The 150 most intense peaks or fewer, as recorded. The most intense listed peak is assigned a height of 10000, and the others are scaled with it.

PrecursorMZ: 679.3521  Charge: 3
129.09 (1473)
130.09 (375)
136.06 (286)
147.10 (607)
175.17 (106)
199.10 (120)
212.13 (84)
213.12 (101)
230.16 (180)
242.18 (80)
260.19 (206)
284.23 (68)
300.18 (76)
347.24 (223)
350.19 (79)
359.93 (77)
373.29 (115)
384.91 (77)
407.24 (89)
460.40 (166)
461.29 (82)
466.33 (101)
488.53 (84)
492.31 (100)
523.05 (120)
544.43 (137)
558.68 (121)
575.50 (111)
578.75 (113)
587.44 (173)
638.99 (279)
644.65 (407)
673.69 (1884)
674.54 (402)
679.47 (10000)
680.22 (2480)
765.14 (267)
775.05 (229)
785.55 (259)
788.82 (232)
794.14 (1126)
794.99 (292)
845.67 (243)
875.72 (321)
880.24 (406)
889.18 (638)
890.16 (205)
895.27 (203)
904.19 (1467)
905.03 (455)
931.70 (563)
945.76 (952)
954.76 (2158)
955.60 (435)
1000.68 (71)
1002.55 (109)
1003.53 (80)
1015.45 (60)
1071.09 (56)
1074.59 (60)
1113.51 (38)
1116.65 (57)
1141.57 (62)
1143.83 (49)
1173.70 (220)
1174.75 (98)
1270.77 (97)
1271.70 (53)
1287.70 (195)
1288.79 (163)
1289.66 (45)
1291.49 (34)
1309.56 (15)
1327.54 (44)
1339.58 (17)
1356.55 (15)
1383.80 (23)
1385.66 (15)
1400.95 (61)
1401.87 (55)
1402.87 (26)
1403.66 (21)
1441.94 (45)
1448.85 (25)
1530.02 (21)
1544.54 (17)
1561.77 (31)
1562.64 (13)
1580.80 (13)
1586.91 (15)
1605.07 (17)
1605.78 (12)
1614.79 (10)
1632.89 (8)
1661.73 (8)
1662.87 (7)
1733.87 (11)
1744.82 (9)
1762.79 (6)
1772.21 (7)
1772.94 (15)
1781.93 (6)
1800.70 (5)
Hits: {"KTGYGELNGNAGEREISLK": 0.99}
PTMs: none
Monoisotopic mass: 2035.0334 Da
Precursor mass error: +0.5 ppm
Matched intensity: 45%
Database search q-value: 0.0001
Organism: Homo sapiens
Order not fixed by the main ion series: G12-E15
Peak annotations: y1-H2O at 129.09, Y immonium at 136.06, y1 at 147.10, b2-H2O at 212.13, b2-NH3 at 213.12, b2 at 230.16, y2-H2O at 242.18, y2 at 260.19, y3 at 347.24, y4 at 460.40, y8++ at 466.33, b11-H2O++ at 544.43, y11++ at 587.44, y12++ at 644.65, precursor-H2O+++ at 673.69, y14++ at 765.14, b15++ at 788.82, y15++ at 794.14, b16++ at 845.67, y16++ at 875.72, b17++ at 889.18, y17++ at 904.19, y8 at 931.70, b18++ at 945.76, y18++ at 954.76, y9 at 1002.55, y9 isotope at 1003.53, y10 at 1116.65, y11 at 1173.70, y11 isotope at 1174.75, y12 at 1287.70, y12 isotope at 1288.79, y13 at 1400.95, y13 isotope at 1401.87, y15 at 1586.91

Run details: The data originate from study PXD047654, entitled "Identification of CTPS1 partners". Derived from Homo sapiens. Peptides were produced with trypsin as the protease. MS instrument: Orbitrap Fusion | fragmentation: HCD. The fragment scans are low resolution (about ±0.5 m/z).